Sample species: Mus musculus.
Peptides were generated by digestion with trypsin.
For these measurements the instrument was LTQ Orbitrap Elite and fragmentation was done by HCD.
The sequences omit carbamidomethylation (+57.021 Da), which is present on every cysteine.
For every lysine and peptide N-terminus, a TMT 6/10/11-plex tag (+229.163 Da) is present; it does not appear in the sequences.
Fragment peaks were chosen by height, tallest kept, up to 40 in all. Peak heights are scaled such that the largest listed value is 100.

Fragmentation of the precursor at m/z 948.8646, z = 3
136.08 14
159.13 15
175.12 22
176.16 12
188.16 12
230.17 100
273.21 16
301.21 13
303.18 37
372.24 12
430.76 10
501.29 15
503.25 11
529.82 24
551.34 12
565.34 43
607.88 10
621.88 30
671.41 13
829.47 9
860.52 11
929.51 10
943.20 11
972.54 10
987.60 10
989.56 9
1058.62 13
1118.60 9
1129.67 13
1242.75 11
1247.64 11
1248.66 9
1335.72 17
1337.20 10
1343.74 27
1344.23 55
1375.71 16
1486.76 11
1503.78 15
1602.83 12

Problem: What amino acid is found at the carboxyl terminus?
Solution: R, that is, arginine.

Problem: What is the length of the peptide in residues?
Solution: The peptide is 19 residues long.

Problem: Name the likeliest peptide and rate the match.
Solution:
#1 AAEKEAALVQQEEEKAEQR 0.99

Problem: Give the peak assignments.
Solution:
175.12 → y1
303.18 → y2
503.25 → y4
860.52 → y5
430.76 → y5++
989.56 → y6
1118.60 → y7
1247.64 → y8
1375.71 → y9
1503.78 → y10
1602.83 → y11
929.51 → y14++
301.21 → b1
372.24 → b2
501.29 → b3
987.60 → b5
1058.62 → b6
529.82 → b6++
1129.67 → b7
565.34 → b7++
1242.75 → b8
621.88 → b8++
671.41 → b9++
1335.72 → b18++
972.54 → y6-NH3
273.21 → a1
943.20 → prec-NH3+++
230.17 → cleaved tag

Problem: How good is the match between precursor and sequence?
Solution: Theoretical m/z 948.8605; mass error +4.3 ppm.

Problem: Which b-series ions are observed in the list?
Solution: b1, b2, b3, b5, b6, b7, b8, b9 and b18.

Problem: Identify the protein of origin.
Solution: Spliceosome associated factor 3, U4/U6 recycling protein (Sart3, Q9JLI8), residues 584 to 602.